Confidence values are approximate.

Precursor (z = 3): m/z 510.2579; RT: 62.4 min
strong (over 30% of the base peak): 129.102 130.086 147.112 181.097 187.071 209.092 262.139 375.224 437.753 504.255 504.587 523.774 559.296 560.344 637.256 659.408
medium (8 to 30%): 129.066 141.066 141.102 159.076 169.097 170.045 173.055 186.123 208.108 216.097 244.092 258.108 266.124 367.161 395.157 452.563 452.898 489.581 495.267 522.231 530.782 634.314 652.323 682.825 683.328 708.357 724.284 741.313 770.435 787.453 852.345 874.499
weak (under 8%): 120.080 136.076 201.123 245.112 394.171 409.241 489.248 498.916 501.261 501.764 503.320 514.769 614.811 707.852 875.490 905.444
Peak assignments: 147.112 y_1 | 262.139 y_2 | 375.224 y_3 | 560.344 y_4 | 659.408 y_5 | 874.499 y_7 | 437.753 y_7++ | 495.267 y_8++ | 523.774 y_9++ | 559.296 y_10++ | 652.323 y_12++ | 634.314 b_12++ | 129.102 y_1-H2O | 130.086 y_1-NH3 | 245.112 y_2-NH3 | 770.435 y_6-NH3 | 514.769 y_9-H2O++ | 614.811 y_11-H2O++ | 208.108 b_2-H2O | 209.092 b_2-NH3 | 394.171 b_4-H2O | 395.157 b_4-NH3 | 522.231 b_6-H2O | 637.256 b_7-H2O | 724.284 b_8-H2O | 852.345 b_9-H2O | 682.825 b_13-H2O++ | 504.255 p-H2O+++ | 504.587 p-NH3+++ | 129.066 int(AG) | 159.076 int(GE-CO) | 173.055 int(GD) | 187.071 int(GE) | 216.097 int(SQ) | 244.092 int(AGD) | 258.108 int(GEA) | 683.328 b_13-H2O++ iso1
Candidate peptides:
* QPGEAGDSQVK(+57.02)IDK, probability 0.75
Observed mass: 1527.752 Da

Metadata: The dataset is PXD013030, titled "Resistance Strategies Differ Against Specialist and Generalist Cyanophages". Sample conditions: organism: Synechococcus; treatment: cyanophage infection. The digest was prepared with trypsin. Spectra were acquired by HCD fragmentation; the instrument was Q Exactive.